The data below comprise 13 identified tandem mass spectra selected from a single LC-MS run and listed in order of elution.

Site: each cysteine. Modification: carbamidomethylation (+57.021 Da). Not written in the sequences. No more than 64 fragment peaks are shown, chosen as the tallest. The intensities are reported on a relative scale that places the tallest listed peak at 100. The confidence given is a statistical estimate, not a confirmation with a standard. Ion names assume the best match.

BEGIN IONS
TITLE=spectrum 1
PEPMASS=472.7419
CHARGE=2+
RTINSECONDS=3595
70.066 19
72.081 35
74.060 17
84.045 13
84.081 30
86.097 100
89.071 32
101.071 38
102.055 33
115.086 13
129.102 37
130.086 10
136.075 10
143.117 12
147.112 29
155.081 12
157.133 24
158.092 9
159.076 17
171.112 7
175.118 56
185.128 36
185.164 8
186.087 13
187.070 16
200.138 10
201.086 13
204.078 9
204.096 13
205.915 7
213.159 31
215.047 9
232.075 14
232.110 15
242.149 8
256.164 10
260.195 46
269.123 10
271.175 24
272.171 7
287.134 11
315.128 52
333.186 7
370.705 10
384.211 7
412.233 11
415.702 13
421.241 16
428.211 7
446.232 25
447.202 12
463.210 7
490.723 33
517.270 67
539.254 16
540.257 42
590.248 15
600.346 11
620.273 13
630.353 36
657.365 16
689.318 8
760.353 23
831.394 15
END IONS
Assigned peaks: 175.12 [y1]; 590.25 [y5]; 689.32 [y6]; 760.35 [y7]; 831.39 [y8]; 185.13 [b2]; 256.16 [b3]; 158.09 [y1-NH3]; 157.13 [a2]; 242.15 [int AAV]; 72.08 [imm(V)]; 84.05 [imm(E-H2O)]; 86.10 [imm(L/I)]; 102.06 [imm(E)]
Ranking:
1) IAAVDENGR (almost certain)

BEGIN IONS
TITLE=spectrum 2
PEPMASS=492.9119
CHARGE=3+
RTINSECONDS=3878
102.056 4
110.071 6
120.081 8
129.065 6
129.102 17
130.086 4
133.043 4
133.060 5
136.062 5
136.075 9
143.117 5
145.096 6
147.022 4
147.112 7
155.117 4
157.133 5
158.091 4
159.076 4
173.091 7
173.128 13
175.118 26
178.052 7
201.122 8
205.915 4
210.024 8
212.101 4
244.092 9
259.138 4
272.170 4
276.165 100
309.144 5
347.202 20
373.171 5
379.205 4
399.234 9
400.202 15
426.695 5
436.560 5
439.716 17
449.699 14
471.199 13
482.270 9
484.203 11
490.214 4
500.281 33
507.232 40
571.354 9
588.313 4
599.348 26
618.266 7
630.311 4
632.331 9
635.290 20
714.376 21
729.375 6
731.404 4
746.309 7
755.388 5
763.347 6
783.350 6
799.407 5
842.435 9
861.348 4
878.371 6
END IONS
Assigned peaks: 175.12 [y1]; 276.17 [y2]; 347.20 [y3]; 507.23 [y4]; 635.29 [y5]; 763.35 [y6]; 878.37 [y7]; 399.23 [b3]; 500.28 [b4]; 599.35 [b5]; 714.38 [b6]; 842.44 [b7]; 158.09 [y1-NH3]; 259.14 [y2-NH3]; 618.27 [y5-NH3]; 309.14 [y5-H2O^2+]; 373.17 [y6-H2O^2+]; 861.35 [y7-NH3]; 482.27 [b4-H2O]; 571.35 [a5]; 145.10 [int AT-CO]; 173.09 [int AT]; 173.13 [int TV-CO]; 201.12 [int TV]; 244.09 [int DQ]; 133.04 [imm(C(cam))]
Ranking:
1) RLETVDQQCATR (almost certain)

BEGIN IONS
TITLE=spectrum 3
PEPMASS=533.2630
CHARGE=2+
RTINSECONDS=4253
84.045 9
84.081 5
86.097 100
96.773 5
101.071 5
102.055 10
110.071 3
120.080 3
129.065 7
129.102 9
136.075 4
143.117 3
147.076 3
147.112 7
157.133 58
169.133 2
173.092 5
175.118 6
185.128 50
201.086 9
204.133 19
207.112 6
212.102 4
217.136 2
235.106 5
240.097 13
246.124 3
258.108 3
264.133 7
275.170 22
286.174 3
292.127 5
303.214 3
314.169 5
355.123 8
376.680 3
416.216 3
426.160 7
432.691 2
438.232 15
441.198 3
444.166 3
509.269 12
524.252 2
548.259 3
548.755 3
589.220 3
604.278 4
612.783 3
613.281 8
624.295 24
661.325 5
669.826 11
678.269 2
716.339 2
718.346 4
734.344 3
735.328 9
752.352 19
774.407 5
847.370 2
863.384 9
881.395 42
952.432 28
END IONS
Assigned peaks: 147.11 [y1]; 204.13 [y2]; 275.17 [y3]; 438.23 [y4]; 509.27 [y5]; 624.30 [y6]; 752.35 [y7]; 376.68 [y7^2+]; 881.40 [y8]; 441.20 [y8^2+]; 952.43 [y9]; 185.13 [b2]; 314.17 [b3]; 129.10 [y1-H2O]; 734.34 [y7-H2O]; 735.33 [y7-NH3]; 863.38 [y8-H2O]; 432.69 [y8-NH3^2+]; 157.13 [a2]; 286.17 [a3]; 524.25 [prec-H2O^2+]; 129.07 [int AG]; 173.09 [int AE-CO]; 201.09 [int AE]; 207.11 [int AY-CO]; 235.11 [int AY]; 240.10 [int EQ-H2O]; 258.11 [int EQ]; 292.13 [int YAG]; 444.17 [int AEQD]; 84.05 [imm(E-H2O)]; 84.08 [imm(K-NH3)]; 86.10 [imm(L/I)]; 101.07 [imm(Q)]; 102.06 [imm(E)]; 136.08 [imm(Y)]
Ranking:
1) LAEQDAYAGK (almost certain)

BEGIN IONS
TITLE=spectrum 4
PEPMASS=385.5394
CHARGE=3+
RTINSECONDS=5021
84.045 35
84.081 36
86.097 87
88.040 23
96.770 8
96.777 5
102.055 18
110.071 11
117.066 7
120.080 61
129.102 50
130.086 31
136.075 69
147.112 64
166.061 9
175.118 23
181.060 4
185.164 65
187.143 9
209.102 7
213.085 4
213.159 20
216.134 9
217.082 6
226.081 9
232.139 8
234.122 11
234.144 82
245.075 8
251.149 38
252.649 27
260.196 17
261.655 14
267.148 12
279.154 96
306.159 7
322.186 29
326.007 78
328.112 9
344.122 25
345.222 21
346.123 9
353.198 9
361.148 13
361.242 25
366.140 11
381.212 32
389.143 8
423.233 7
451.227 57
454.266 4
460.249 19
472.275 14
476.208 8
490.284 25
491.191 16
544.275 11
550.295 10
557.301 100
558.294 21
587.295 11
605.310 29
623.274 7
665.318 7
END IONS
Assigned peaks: 147.11 [y1]; 260.20 [y2]; 361.24 [y3]; 490.28 [y4]; 605.31 [y5]; 251.15 [b2]; 322.19 [b3]; 451.23 [b4]; 550.30 [b5]; 665.32 [b6]; 129.10 [y1-H2O]; 130.09 [y1-NH3]; 472.28 [y4-H2O]; 587.30 [y5-H2O]; 423.23 [a4]; 328.11 [int DET-H2O]; 346.12 [int DET]; 84.05 [imm(E-H2O)]; 84.08 [imm(K-NH3)]; 86.10 [imm(L/I)]; 88.04 [imm(D)]; 102.06 [imm(E)]; 110.07 [imm(H)]
Ranking:
1) LHAEVDETIK (almost certain)

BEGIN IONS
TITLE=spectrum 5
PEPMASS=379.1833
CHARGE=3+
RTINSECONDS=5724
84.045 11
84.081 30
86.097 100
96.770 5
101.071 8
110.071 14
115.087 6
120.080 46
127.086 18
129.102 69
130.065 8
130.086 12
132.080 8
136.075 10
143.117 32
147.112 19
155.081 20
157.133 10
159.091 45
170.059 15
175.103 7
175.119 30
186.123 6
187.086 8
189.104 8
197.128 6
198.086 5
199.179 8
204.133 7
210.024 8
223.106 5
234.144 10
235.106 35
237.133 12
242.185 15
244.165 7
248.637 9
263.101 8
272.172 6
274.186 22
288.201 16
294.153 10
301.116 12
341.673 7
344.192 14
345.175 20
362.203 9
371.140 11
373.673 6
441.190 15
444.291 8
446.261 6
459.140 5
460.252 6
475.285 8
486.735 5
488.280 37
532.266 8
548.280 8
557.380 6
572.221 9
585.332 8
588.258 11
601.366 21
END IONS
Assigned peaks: 147.11 [y1]; 234.14 [y2]; 362.20 [y3]; 548.28 [y4]; 237.13 [b2]; 294.15 [b3]; 441.19 [b4]; 588.26 [b5]; 129.10 [y1-H2O]; 130.09 [y1-NH3]; 344.19 [y3-H2O]; 345.18 [y3-NH3]; 84.05 [imm(Q-NH3)]; 84.08 [imm(K-NH3)]; 101.07 [imm(Q)]; 110.07 [imm(H)]; 120.08 [imm(F)]; 159.09 [imm(W)]
Ranking:
1) VHGM[Oxidation]FWQSK (almost certain)

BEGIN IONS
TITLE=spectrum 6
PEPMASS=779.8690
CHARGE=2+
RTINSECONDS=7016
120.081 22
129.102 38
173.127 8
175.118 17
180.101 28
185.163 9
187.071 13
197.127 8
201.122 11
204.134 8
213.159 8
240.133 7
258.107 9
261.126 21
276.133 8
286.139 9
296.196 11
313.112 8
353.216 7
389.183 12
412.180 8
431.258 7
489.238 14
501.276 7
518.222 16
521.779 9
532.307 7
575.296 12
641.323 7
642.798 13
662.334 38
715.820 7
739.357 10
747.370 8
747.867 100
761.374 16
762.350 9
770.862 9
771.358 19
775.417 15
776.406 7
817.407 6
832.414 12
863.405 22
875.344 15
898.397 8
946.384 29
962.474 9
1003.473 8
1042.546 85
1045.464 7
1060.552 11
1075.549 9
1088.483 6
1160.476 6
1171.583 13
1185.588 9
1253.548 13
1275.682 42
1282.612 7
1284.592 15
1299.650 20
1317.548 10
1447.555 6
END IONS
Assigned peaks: 175.12 [y1]; 489.24 [y4]; 898.40 [y7]; 1317.55 [y11]; 715.82 [y12^2+]; 1253.55 [y11-CH4SO]; 747.87 [prec-CH4SO^2+]; 770.86 [prec-H2O^2+]; 771.36 [prec-NH3^2+]; 120.08 [imm(F)]
Ranking:
1) KLGM[Oxidation]SQFFDEQGR (highly likely)
Looks chimeric with: LM[Oxidation]QEPLADQTIER/2 at m/z 780.39, with 261.13 [b2]; 389.18 [b3]; 518.22 [b4]; 761.37 [y6]; 832.41 [y7]; 1042.55 [y9]; 1171.58 [y10]; 1299.65 [y11]

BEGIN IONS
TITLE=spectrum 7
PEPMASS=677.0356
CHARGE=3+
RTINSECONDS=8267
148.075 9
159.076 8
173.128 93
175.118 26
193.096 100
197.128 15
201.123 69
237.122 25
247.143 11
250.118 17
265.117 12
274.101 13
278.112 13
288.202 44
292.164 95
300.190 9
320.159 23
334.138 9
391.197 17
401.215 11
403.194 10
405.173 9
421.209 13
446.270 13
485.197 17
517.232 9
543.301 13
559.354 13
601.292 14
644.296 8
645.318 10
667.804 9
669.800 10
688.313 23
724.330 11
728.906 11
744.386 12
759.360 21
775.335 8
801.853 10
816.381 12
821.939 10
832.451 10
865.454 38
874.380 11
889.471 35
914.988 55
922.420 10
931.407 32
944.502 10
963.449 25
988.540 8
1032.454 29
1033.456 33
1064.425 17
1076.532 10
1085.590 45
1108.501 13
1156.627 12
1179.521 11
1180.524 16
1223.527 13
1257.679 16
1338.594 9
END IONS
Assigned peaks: 175.12 [y1]; 288.20 [y2]; 446.27 [y4]; 559.35 [y5]; 832.45 [y8]; 889.47 [y9]; 988.54 [y10]; 1085.59 [y11]; 543.30 [y11^2+]; 1156.63 [y12]; 1257.68 [y13]; 728.91 [y15^2+]; 821.94 [y17^2+]; 865.45 [y18^2+]; 914.99 [y19^2+]; 201.12 [b2]; 300.19 [b3]; 944.50 [b10]; 173.13 [a2]; 274.10 [int SAD]
Ranking:
1) TVVSADAKTAPVGGSELASLR (almost certain)

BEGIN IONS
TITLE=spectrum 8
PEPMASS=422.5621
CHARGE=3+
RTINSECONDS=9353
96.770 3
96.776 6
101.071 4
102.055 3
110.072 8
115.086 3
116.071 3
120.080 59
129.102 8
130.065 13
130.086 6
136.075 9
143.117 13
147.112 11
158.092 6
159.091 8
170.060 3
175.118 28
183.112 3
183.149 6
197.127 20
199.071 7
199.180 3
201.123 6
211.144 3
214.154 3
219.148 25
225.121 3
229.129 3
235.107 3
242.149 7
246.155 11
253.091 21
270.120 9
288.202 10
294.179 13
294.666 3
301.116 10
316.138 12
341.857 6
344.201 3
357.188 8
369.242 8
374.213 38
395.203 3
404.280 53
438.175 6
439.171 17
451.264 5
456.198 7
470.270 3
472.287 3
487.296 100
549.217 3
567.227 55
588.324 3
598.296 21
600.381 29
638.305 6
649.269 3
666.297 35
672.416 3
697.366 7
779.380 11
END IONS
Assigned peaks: 175.12 [y1]; 246.16 [y2]; 374.21 [y3]; 487.30 [y4]; 600.38 [y5]; 253.09 [b2]; 439.17 [b3]; 567.23 [b4]; 666.30 [b5]; 779.38 [b6]; 158.09 [y1-NH3]; 229.13 [y2-NH3]; 357.19 [y3-NH3]; 470.27 [y4-NH3]; 549.22 [b4-H2O]; 649.27 [b5-NH3]; 638.31 [a5]; 214.15 [int LQ-CO]; 242.15 [int LQ]; 101.07 [imm(Q)]; 110.07 [imm(H)]; 159.09 [imm(W)]
Ranking:
1) DHWQVLLQAR (almost certain)

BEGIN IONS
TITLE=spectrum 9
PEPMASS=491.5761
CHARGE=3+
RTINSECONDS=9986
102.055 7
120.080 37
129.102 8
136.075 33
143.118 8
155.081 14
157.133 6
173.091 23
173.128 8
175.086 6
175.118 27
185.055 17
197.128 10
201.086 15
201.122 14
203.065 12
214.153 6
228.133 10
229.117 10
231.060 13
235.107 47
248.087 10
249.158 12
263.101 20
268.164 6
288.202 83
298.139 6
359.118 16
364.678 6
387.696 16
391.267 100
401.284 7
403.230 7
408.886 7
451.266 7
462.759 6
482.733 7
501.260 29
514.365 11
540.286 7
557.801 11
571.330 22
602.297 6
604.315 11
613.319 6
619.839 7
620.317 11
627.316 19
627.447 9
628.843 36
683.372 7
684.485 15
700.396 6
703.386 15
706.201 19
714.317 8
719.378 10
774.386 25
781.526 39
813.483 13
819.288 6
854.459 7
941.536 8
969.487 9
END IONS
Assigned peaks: 175.12 [y1]; 288.20 [y2]; 403.23 [y3]; 540.29 [y4]; 627.32 [y5]; 774.39 [y6]; 387.70 [y6^2+]; 501.26 [y9^2+]; 557.80 [y10^2+]; 231.06 [b2]; 359.12 [b3]; 613.32 [y11-NH3^2+]; 203.07 [a2]; 228.13 [int LGG]; 120.08 [imm(F)]
Ranking:
1) DDQLGGIFSHDIR (almost certain)

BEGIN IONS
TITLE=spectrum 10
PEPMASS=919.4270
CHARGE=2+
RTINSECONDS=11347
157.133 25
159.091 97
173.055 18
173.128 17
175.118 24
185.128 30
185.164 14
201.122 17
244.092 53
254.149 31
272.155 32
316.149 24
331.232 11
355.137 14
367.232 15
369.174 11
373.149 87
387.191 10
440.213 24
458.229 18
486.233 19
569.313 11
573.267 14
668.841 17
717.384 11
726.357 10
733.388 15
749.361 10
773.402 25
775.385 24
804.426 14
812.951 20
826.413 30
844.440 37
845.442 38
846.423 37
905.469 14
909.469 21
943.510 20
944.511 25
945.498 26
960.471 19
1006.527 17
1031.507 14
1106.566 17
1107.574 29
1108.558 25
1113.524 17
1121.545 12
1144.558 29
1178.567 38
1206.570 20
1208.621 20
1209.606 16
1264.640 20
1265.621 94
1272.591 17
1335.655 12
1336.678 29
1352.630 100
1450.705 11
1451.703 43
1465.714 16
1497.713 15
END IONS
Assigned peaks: 331.23 [y3]; 733.39 [y6]; 804.43 [y7]; 905.47 [y8]; 1006.53 [y9]; 1121.55 [y10]; 1178.57 [y11]; 1352.63 [y13]; 1465.71 [y14]; 373.15 [b3]; 486.23 [b4]; 573.27 [b5]; 355.14 [b3-H2O]; 159.09 [imm(W)]
Ranking:
1) ADWLSSGDTTACLEALK (highly likely)

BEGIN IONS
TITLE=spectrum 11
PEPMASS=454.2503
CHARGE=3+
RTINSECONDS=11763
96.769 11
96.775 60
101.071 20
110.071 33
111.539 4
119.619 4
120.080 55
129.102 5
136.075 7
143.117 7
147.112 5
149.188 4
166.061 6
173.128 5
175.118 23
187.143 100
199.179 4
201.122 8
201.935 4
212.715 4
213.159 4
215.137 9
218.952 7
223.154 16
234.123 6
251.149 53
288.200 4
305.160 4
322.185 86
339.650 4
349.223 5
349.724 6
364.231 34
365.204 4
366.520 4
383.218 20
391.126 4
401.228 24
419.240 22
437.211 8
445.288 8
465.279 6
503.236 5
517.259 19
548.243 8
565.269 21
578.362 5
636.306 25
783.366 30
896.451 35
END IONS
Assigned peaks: 175.12 [y1]; 322.19 [y2]; 437.21 [y3]; 565.27 [y4]; 636.31 [y5]; 783.37 [y6]; 896.45 [y7]; 517.26 [y8^2+]; 215.14 [b2]; 465.28 [b4]; 578.36 [b5]; 305.16 [y2-NH3]; 548.24 [y4-NH3]; 187.14 [a2]; 223.15 [int LH-CO]; 251.15 [int LH]; 364.23 [int LLH]; 101.07 [imm(Q)]; 110.07 [imm(H)]; 120.08 [imm(F)]
Ranking:
1) TLLHLFAQDFR (almost certain)

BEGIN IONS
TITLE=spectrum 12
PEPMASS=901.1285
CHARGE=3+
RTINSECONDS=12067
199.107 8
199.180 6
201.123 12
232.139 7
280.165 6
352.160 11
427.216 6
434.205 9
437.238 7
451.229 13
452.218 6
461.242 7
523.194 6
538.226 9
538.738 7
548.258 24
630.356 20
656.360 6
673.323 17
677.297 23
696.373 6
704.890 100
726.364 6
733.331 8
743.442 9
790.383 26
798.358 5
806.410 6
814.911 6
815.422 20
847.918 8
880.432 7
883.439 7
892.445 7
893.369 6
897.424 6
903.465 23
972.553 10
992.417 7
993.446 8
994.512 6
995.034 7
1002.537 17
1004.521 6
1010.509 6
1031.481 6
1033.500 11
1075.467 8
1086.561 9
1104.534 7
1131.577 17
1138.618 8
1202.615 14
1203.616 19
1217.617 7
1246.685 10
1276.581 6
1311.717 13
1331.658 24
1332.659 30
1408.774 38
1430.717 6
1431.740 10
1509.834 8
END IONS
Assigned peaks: 630.36 [y6]; 743.44 [y7]; 972.55 [y9]; 1311.72 [y12]; 656.36 [y12^2+]; 1408.77 [y13]; 704.89 [y13^2+]; 1509.83 [y14]; 523.19 [b4]; 733.33 [b6]; 893.37 [b7]; 992.42 [b8]; 696.37 [y13-NH3^2+]; 1138.62 [y21-NH3^2+]; 1075.47 [b9-H2O]; 1276.58 [b11-NH3]; 437.24 [int PPLE]
Ranking:
1) FNM[Oxidation]NPLCVTVTPPLETQLGAQNLK (highly likely)
Looks chimeric with: GNPTVEAEVLLEGGAMGR/2 at m/z 900.45, with 232.14 [y2]; 548.26 [y6]; 677.30 [y7]; 790.38 [y8]; 798.36 [b8]; 897.42 [b9]; 903.47 [y9]; 1002.54 [y10]; 1010.51 [b10]; 1131.58 [y11]; 1202.62 [y12]; 1331.66 [y13]; 1430.72 [y14]

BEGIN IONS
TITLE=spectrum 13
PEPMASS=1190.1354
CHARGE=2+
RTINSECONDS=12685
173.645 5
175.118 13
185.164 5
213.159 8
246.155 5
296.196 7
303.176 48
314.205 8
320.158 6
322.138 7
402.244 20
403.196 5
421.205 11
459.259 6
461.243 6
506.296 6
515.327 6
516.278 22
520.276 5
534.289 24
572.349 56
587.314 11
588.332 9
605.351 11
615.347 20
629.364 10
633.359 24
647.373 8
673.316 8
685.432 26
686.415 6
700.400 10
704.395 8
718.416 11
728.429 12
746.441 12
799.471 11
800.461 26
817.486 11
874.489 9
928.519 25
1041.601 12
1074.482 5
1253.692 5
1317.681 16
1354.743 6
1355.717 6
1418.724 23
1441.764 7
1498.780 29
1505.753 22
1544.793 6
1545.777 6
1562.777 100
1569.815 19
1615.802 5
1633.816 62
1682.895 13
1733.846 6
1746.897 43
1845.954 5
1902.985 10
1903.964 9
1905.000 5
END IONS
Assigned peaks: 175.12 [y1]; 246.16 [y2]; 303.18 [y3]; 402.24 [y4]; 515.33 [y5]; 572.35 [y6]; 685.43 [y7]; 800.46 [y8]; 928.52 [y9]; 1041.60 [y10]; 1317.68 [y12]; 1418.72 [y13]; 1505.75 [y14]; 1562.78 [y15]; 1633.82 [y16]; 1746.90 [y17]; 1845.95 [y18]; 1902.99 [y19]; 213.16 [b2]; 314.21 [b3]; 534.29 [b5]; 633.36 [b6]; 746.44 [b7]; 817.49 [b8]; 1441.76 [y14-CH4SO]; 1498.78 [y15-CH4SO]; 1569.82 [y16-CH4SO]; 1615.80 [y16-H2O]; 1682.90 [y17-CH4SO]; 296.20 [b3-H2O]; 459.26 [b4-H2O]; 516.28 [b5-H2O]; 615.35 [b6-H2O]; 728.43 [b7-H2O]; 799.47 [b8-H2O]; 185.16 [a2]; 506.30 [a5]; 320.16 [int YGV]; 322.14 [int TYG]; 421.21 [int VTYG]
Ranking:
1) LVTYGVLAGSTEM[Oxidation]IQDIGLVGAR (almost certain)

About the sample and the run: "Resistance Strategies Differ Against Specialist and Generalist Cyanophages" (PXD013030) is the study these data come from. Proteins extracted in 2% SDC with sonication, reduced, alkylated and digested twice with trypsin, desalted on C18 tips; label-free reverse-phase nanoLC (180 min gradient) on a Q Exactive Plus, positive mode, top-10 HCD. Sample details: organism: Synechococcus; treatment: cyanophage infection. Digestion was done with trypsin. Fragmentation method: HCD.